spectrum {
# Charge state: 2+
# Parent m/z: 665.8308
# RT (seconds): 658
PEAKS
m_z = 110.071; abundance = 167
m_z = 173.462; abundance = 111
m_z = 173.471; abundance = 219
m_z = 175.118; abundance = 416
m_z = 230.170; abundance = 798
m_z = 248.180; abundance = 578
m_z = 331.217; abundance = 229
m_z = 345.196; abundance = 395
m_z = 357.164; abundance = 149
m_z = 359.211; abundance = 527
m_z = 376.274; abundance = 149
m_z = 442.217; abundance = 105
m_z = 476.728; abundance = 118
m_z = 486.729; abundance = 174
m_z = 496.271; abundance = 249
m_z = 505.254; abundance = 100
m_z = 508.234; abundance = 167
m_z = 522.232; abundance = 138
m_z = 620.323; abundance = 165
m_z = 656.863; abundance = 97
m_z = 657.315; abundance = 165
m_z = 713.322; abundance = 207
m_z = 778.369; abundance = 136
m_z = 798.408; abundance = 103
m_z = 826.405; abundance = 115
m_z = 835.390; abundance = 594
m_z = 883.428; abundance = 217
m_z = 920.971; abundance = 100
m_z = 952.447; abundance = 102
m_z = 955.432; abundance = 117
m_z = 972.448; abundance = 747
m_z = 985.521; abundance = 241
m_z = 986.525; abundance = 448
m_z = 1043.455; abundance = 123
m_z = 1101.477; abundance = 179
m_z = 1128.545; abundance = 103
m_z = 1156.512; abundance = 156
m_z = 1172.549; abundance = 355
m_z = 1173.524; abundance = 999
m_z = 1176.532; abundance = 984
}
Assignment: (+229.16)-EHGC(+57.02)LGC(+57.02)LR
Confidence: 0.99
Modified residues: a TMT 6/10/11-plex tag on the N-terminus, carbamidomethylation on C4 and carbamidomethylation on C7 | Share of listed intensity explained: 49% | Bond coverage: 8 of 8 | Order taken from the database: none
Peak labels: {"immonium H": 110.071, "y1": 175.118, "tag ion": 230.170, "a1": 331.217, "b4 2+": 357.164, "b1": 359.211, "b6 2+": 442.217, "y8 2+": 486.729, "b2": 496.271, "y4": 505.254, "b7 2+": 522.232, "p-NH3 2+": 657.315, "b4": 713.322, "y6": 778.369, "a5": 798.408, "b5": 826.405, "y7": 835.390, "b6": 883.428, "y8": 972.448, "b7": 1043.455}

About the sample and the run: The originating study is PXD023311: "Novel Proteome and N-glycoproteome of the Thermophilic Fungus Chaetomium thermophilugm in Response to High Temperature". The analysed material came from Thermochaetoides thermophila. Conditions of this sample: strain: CGMCC 3.17990; material: mycelium; medium: CCM medium; time: 3 days growth; temperature: 30, 50 and 55 °C mixed in one TMT set; fraction: 18. Protease: trypsin. The spectra come from Q Exactive Plus, and fragmentation was by HCD.